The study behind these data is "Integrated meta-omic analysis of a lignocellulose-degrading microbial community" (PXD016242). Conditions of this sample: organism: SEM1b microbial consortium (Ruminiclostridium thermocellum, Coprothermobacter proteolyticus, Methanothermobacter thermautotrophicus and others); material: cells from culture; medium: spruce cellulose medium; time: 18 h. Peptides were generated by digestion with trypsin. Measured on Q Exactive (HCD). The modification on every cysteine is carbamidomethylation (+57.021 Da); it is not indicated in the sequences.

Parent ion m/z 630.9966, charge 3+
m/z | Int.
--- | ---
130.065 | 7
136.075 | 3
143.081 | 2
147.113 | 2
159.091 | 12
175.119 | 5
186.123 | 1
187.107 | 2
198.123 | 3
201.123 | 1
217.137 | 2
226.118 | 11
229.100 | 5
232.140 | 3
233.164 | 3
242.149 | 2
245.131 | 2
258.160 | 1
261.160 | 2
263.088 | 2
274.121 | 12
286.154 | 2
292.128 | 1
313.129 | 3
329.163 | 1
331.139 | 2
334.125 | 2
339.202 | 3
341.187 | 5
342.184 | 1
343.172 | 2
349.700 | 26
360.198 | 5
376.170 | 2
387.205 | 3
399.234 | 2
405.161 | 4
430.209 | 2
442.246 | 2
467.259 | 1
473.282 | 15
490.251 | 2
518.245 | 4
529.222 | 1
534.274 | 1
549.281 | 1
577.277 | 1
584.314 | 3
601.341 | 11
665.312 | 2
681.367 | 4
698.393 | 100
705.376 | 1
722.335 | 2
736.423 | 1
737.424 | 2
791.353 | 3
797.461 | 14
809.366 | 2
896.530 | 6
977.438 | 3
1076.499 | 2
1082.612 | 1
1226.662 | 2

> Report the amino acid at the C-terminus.
R (arginine).

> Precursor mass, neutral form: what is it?
By the relation M = (m/z − 1.00728) × 3, M is 1889.968 Da.

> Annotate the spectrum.
175.12 y_1 +R, 232.14 y_2 +G, 360.20 y_3 +Q, 473.28 y_4 +I, 601.34 y_5 +Q, 698.39 y_6 +P, 349.70 y_6^2+, 797.46 y_7 +V, 399.23 y_7^2+, 896.53 y_8 +V, 1082.61 y_9 +W, 1226.66 y_11 +GS, 143.08 b_2 +AA, 274.12 b_3 +M, 405.16 b_4 +M, 518.25 b_5 +L, 665.31 b_6 +F, 722.34 b_7 +G, 809.37 b_8 +S, 343.17 y_3-17, 584.31 y_5-17, 681.37 y_6-17, 341.19 y_6-17^2+, 791.35 b_8-18, 977.44 b_9-18, 1076.50 b_10-18, 490.25 a_5, 198.12 int PQ-28, 217.14 int ML-28, 226.12 int PQ, 233.16 int LF-28, 242.15 int QI, 245.13 int ML, 258.16 int WV-28, 261.16 int LF, 263.09 int MM, 286.15 int WV, 292.13 int FGS, 313.13 int GSW-18, 331.14 int GSW, 334.13 int AMM, 339.20 int PQI, 376.17 int MML, 430.21 int GSWV, 467.26 int PQIQ, 159.09 imm W

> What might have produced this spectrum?
AAMMLFGSWVVPQIQGR [0.99]

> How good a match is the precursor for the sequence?
That is an error of +1.9 ppm, since the calculated m/z is 630.9954.

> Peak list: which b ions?
b2, b3, b4, b5, b6, b7 and b8.

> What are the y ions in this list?
y1, y2, y3, y4, y5, y6, y7, y8, y9 and y11.